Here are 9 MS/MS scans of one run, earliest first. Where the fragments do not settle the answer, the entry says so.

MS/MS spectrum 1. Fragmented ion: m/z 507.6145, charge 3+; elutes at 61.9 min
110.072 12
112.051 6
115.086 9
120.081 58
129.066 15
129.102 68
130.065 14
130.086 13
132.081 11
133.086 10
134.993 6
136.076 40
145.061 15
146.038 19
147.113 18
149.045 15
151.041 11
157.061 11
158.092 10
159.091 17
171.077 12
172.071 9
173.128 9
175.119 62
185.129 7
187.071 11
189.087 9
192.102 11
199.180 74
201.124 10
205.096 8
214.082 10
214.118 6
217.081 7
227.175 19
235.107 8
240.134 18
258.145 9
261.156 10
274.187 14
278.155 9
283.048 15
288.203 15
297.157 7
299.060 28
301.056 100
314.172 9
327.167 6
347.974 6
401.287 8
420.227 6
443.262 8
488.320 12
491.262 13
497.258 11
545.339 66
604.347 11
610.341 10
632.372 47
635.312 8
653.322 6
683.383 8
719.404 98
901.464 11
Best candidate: LLGSGSSSISSGSLLR 99%
Calculated monoisotopic mass: 1519.8206 Da
Protein's organism: Priestia megaterium
Precursor neutral mass: 1519.822 Da
Order not shown by the fragments: G3-I9
Peak annotations: [(158.092, "y1-NH3"), (175.119, "y1"), (199.180, "a2"), (227.175, "b2"), (240.134, "internal LGS-H2O"), (258.145, "internal LGS"), (288.203, "y2"), (401.287, "y3"), (488.320, "y4"), (545.339, "y5"), (632.372, "y6"), (719.404, "y7")]

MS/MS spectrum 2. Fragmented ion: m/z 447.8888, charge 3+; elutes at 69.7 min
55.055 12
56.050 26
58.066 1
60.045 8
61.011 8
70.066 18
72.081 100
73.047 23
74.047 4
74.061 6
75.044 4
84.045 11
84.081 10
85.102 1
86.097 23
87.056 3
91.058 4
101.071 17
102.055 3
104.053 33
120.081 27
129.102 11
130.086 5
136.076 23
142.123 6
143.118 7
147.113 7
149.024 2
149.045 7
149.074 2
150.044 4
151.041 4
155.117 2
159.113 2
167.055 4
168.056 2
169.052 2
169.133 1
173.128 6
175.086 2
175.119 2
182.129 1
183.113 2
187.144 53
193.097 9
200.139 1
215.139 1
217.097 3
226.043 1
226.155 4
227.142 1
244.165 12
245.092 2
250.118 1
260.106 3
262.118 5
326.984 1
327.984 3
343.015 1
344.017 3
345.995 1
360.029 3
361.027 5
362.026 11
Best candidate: FNYESVMQVPK 75% / something unlisted 25%
Precursor neutral mass: 1340.645 Da
Peak annotations: [(60.045, "immonium S"), (70.066, "immonium P"), (72.081, "immonium V"), (74.061, "y1(2+)"), (84.045, "immonium E-H2O"), (84.081, "immonium K-NH3"), (87.056, "immonium N"), (101.071, "immonium Q"), (102.055, "immonium E"), (104.053, "immonium M"), (120.081, "immonium F"), (129.102, "y1-H2O"), (130.086, "y1-NH3"), (136.076, "immonium Y"), (147.113, "y1"), (226.155, "y2-H2O"), (227.142, "y2-NH3"), (244.165, "y2"), (245.092, "b2-NH3"), (260.106, "internal MQ"), (262.118, "b2")]

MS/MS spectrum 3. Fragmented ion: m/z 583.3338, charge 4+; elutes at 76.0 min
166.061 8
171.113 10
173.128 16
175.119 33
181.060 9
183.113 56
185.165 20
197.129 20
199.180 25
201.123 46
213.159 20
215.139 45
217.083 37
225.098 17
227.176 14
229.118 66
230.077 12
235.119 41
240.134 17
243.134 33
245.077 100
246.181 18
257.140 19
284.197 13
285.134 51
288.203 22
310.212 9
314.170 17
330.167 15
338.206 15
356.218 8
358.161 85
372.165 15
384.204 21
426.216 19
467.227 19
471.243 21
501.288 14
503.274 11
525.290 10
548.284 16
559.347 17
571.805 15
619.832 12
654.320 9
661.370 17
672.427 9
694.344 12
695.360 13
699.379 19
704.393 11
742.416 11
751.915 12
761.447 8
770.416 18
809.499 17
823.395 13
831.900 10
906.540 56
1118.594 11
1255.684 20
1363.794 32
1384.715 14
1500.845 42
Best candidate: IDEIIVFHSLEKPHLAEIVK 99%
Calculated monoisotopic mass: 2329.3046 Da
Protein's organism: Priestia megaterium
Precursor neutral mass: 2329.306 Da
Order not shown by the fragments: I1-D2, I5-F7, S9-K12, P13-H14, A16-I18, V19-K20
Peak annotations: [(201.123, "a2"), (229.118, "b2"), (246.181, "y2"), (314.170, "internal LAE"), (330.167, "a3"), (338.206, "internal EII-H2O"), (356.218, "internal EII"), (358.161, "b3"), (372.165, "internal FHS"), (384.204, "internal VFH"), (467.227, "internal HSLE"), (471.243, "b4"), (548.284, "internal PHLAE"), (559.347, "y5"), (661.370, "internal PHLAEI"), (672.427, "y6"), (742.416, "y13-NH3(2+)"), (906.540, "y8"), (1363.794, "y12"), (1500.845, "y13")]

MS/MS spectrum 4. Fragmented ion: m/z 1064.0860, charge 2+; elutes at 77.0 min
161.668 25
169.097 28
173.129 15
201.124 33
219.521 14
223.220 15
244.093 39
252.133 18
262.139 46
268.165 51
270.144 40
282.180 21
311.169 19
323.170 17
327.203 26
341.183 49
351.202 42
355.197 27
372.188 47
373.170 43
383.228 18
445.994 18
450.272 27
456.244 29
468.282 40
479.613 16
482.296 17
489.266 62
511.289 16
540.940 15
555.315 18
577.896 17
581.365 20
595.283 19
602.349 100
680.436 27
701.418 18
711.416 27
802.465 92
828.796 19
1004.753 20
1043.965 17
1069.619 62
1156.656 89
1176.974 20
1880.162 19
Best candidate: LSVTAGNTAGVSPAVTVIVQDK 90%
Calculated monoisotopic mass: 2126.1583 Da
Protein's organism: Priestia megaterium
Precursor neutral mass: 2126.157 Da
Order not shown by the fragments: L1-S2, V3-V11, P13-V15, V19-Q20, D21-K22
Peak annotations: [(169.097, "internal PA"), (173.129, "a2"), (201.124, "b2"), (244.093, "internal QD"), (262.139, "y2"), (268.165, "internal PAV"), (282.180, "b3-H2O"), (341.183, "internal GVSP"), (355.197, "internal VSPA"), (372.188, "y3-H2O"), (373.170, "y3-NH3"), (383.228, "b4-H2O"), (456.244, "internal IVQD"), (468.282, "internal PAVTV"), (489.266, "y4"), (511.289, "b6-H2O"), (581.365, "internal PAVTVI"), (602.349, "y5"), (701.418, "y6"), (802.465, "y7"), (1069.619, "y10"), (1156.656, "y11")]

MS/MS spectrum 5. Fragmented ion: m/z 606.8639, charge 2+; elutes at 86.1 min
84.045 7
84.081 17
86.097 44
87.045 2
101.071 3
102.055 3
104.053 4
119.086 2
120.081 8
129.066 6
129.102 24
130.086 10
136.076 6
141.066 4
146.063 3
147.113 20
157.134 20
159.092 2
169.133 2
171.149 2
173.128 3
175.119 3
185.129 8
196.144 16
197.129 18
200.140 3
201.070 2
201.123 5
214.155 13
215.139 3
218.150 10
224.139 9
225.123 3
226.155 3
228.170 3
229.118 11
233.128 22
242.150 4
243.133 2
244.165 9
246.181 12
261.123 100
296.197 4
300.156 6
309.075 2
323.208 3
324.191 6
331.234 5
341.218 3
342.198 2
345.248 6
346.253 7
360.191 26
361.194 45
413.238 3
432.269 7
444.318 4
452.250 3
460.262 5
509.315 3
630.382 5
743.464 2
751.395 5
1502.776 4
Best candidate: QLVEIADIIAK 99%
Calculated monoisotopic mass: 1211.7125 Da
Protein's organism: Priestia megaterium
Precursor neutral mass: 1211.713 Da
Order not shown by the fragments: Q1-L2, A6-D7
Peak annotations: [(84.045, "immonium E-H2O"), (84.081, "immonium K-NH3"), (86.097, "immonium L/I"), (101.071, "a1"), (102.055, "immonium E"), (129.102, "y1-H2O"), (130.086, "y1-NH3"), (147.113, "y1"), (200.140, "y2-H2O"), (201.123, "y2-NH3"), (214.155, "a2"), (218.150, "y2"), (224.139, "b2-H2O"), (225.123, "b2-NH3"), (242.150, "b2"), (300.156, "internal IAD"), (323.208, "b3-H2O"), (324.191, "b3-NH3"), (331.234, "y3"), (341.218, "b3"), (413.238, "internal VEIA"), (444.318, "y4"), (452.250, "b4-H2O"), (630.382, "y6"), (743.464, "y7"), (751.395, "b7-H2O")]

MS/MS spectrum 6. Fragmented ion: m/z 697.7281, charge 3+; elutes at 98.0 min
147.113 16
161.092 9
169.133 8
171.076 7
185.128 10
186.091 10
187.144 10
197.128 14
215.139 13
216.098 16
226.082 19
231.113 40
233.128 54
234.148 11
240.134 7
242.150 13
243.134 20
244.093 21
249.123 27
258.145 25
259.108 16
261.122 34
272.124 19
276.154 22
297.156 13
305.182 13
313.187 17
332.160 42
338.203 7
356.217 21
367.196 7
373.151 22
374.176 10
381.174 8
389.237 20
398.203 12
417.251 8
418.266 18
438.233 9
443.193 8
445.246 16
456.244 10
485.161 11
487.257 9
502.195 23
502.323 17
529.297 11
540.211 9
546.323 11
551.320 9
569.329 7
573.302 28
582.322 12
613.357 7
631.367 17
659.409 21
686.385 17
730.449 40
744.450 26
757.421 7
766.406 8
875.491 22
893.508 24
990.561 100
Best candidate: TSTIALTNVTVPYALQIASK 90%
Calculated monoisotopic mass: 2090.1623 Da
Protein's organism: Priestia megaterium
Precursor neutral mass: 2090.162 Da
Order not shown by the fragments: T1-V11, A18-S19
Peak annotations: [(147.113, "y1"), (161.092, "a2"), (171.076, "b2-H2O"), (272.124, "b3-H2O"), (305.182, "y3"), (313.187, "internal ALQ"), (332.160, "internal PYA"), (418.266, "y4"), (445.246, "internal PYAL"), (456.244, "b5-H2O"), (529.297, "y5-NH3"), (546.323, "y5"), (569.329, "b6-H2O"), (573.302, "internal PYALQ"), (659.409, "y6"), (686.385, "internal PYALQI"), (730.449, "y7"), (875.491, "y8-H2O"), (893.508, "y8"), (990.561, "y9")]
Another precursor seems to contribute: EFNEMLELIEK (2+), giving y2 276.154, y3 389.237, y4 502.323, y5 631.367, y6 744.450

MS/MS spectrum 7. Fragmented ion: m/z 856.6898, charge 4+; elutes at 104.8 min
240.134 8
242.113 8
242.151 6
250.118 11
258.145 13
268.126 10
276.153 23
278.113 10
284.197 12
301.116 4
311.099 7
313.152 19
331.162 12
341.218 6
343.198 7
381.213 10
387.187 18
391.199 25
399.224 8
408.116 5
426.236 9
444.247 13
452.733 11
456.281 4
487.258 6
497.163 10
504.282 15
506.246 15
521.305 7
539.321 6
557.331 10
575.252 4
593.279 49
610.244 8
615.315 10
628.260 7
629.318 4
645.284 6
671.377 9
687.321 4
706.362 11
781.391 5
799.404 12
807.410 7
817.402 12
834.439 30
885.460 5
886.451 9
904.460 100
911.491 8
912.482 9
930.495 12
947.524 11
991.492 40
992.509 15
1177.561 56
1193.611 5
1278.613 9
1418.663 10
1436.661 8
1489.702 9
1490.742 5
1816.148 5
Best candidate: TTQLINYLISNGSDALVIAGTTGESPTLSTEEK 99%
Calculated monoisotopic mass: 3422.7304 Da
Protein's organism: Priestia megaterium
Precursor neutral mass: 3422.730 Da
Order not shown by the fragments: T1-Q3, I9-A19, G20-T21, G23-E24, T30-E31, E32-K33
Peak annotations: [(242.151, "internal QL"), (250.118, "internal NY-CO"), (258.145, "y2-H2O"), (276.153, "y2"), (278.113, "internal NY"), (284.197, "internal ALV"), (313.152, "b3-H2O"), (331.162, "b3"), (341.218, "internal LIN"), (343.198, "internal TQL"), (387.187, "y3-H2O"), (391.199, "internal INY"), (399.224, "internal DALV"), (426.236, "b4-H2O"), (444.247, "b4"), (452.733, "y8(2+)"), (456.281, "internal TQLI"), (504.282, "internal LINY"), (506.246, "y4"), (539.321, "b5-H2O"), (557.331, "b5"), (593.279, "y5"), (629.318, "internal PTLSTE"), (671.377, "b6"), (706.362, "y6"), (807.410, "y7"), (817.402, "b7-NH3"), (834.439, "b7"), (886.451, "y8-H2O"), (904.460, "y8"), (930.495, "b8-NH3"), (947.524, "b8"), (991.492, "y9"), (1177.561, "y11"), (1278.613, "y12"), (1418.663, "y14-H2O"), (1436.661, "y14"), (1489.702, "y15-H2O"), (1490.742, "y29(2+)")]

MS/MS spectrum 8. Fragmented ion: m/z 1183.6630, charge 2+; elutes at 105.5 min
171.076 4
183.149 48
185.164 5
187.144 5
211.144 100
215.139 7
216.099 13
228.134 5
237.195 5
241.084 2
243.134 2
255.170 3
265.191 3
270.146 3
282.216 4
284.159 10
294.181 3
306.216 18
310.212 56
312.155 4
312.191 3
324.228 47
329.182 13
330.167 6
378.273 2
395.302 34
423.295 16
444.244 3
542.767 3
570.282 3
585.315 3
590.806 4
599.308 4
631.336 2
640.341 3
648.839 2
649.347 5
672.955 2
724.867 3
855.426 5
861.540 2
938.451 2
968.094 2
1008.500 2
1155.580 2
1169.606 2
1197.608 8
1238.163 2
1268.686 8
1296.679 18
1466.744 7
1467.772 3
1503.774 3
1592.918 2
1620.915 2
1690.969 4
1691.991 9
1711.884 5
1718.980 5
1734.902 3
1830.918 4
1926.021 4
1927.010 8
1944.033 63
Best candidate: LPLVPLTEEERQTLVSTLNTL 90%
Calculated monoisotopic mass: 2365.3104 Da
Protein's organism: Priestia megaterium
Precursor neutral mass: 2365.311 Da
Order not shown by the fragments: L1-P2, P5-E8, E9-V15, S16-L21
Peak annotations: [(183.149, "a2"), (211.144, "b2"), (215.139, "y2-H2O"), (216.099, "internal NT"), (228.134, "internal LN"), (294.181, "internal PLT-H2O"), (306.216, "b3-H2O"), (310.212, "internal PLV"), (312.191, "internal PLT"), (324.228, "b3"), (329.182, "y3-H2O"), (330.167, "y3-NH3"), (395.302, "a4"), (423.295, "b4"), (631.336, "y6-NH3"), (1503.774, "y13"), (1690.969, "a15"), (1718.980, "b15"), (1926.021, "y17-H2O"), (1927.010, "y17-NH3"), (1944.033, "y17")]

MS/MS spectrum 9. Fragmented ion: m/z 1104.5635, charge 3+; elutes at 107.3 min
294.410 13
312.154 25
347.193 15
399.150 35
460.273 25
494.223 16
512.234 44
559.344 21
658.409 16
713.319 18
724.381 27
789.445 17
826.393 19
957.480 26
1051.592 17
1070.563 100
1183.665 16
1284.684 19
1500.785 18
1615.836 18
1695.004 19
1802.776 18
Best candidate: EAIDTLKGEGPEDLTELCLTLGSHMVVLAEK 90%
Calculated monoisotopic mass: 3310.6676 Da
Protein's organism: Priestia megaterium
Precursor neutral mass: 3310.669 Da
Order not shown by the fragments: E1-E9, G10-L17, C18-L19, G22-H24, A29-K31
Peak annotations: [(347.193, "y3"), (399.150, "internal GPED"), (460.273, "y4"), (512.234, "b5-H2O"), (559.344, "y5"), (658.409, "y6"), (789.445, "y7"), (957.480, "b9"), (1070.563, "y10"), (1183.665, "y11"), (1284.684, "y12"), (1500.785, "y14")]

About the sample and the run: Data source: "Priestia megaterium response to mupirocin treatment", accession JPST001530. The sample under study is from Priestia megaterium NBRC 15308 = ATCC 14581. The study examines the expression of two isoleucyl-tRNA synthetase genes (ileS1, constitutive; ileS2, stress-induced and conferring mupirocin resistance) in Priestia megaterium. Cells were grown under control conditions and with mupirocin, and their proteomes were analysed. Conditions of this sample: strain: NBRC 15308 (ATCC 14581). enzyme=trypsin. The data come from Q Exactive.